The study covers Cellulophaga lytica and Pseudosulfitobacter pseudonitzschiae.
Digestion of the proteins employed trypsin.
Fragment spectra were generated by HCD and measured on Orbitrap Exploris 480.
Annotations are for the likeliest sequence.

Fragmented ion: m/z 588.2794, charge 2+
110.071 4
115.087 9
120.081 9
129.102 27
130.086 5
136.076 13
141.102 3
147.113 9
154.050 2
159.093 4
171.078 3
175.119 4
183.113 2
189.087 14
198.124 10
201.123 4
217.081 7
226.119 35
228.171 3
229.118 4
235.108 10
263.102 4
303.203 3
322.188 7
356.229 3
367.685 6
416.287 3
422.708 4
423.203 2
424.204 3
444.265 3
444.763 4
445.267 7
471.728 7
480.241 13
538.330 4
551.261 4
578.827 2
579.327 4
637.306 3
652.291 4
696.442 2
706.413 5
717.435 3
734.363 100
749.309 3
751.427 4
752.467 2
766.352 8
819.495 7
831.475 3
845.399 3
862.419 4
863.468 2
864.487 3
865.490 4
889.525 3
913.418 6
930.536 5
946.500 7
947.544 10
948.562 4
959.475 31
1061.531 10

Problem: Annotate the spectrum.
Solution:
m/z 175.119: y1 +R
m/z 322.188: y2 +F
m/z 637.306: y4 +WE
m/z 734.363: y5 +P
m/z 367.685: y5^2
m/z 862.419: y6 +Q
m/z 959.475: y7 +P
m/z 480.241: y7^2
m/z 217.081: b2 +SE
m/z 845.399: y6-NH3
m/z 422.708: y6-H2O^2
m/z 423.203: y6-NH3^2
m/z 471.728: y7-NH3^2
m/z 189.087: a2
m/z 198.124: int. PQ-CO
m/z 226.119: int. PQ
m/z 120.081: Imm-F
m/z 159.093: Imm-W

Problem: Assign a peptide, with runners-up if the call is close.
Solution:
1. SEPQPWEFR [firm, 99%]

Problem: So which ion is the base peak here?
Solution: The signal at m/z 734.363 corresponds to y5, namely the last 5 residues (PWEFR), charge 1+.

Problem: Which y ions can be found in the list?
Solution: y1, y2, y4, y5, y6 and y7.